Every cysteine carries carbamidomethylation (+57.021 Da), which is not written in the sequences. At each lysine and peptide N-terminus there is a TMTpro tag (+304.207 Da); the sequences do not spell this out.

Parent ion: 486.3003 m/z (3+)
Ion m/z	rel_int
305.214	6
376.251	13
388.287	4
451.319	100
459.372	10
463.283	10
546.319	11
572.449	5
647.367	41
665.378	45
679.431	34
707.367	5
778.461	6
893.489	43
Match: ASTTLDIK (0.99)
PTMs: only the fixed ones; Elemental formula: C52[13C]14H115N11[15N]4O20; Monoisotopic mass: 1455.8794 Da; Precursor mass error: -0.2 ppm; Matched intensity: 93%; Bonds covered: 6 of 7; Source protein: Microtubule-associated protein 1B (MAP1B, P46821); Position in protein: 1233-1240; Precursor neutral mass: 1455.879 Da; Order not shown by the fragments: none
Fragment assignments: intact tag = 305.214, b1 = 376.251, y1 = 451.319, b2 = 463.283, b3-H2O = 546.319, b4-H2O = 647.367, b4 = 665.378, y3 = 679.431, b5 = 778.461, b6 = 893.489

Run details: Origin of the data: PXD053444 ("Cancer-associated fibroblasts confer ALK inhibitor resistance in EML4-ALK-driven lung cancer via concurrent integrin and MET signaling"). The material is from Homo sapiens. Conditions of this sample: run type: fraction series; extract: whole proteome (no phospho-enrichment); tmt channels: vehicle (DMSO) or ALK inhibitor (AL1), monoculture or coculture with fibroblasts, 4 replicates each; fraction: 16. For digestion, trypsin was used. Spectra from Q Exactive.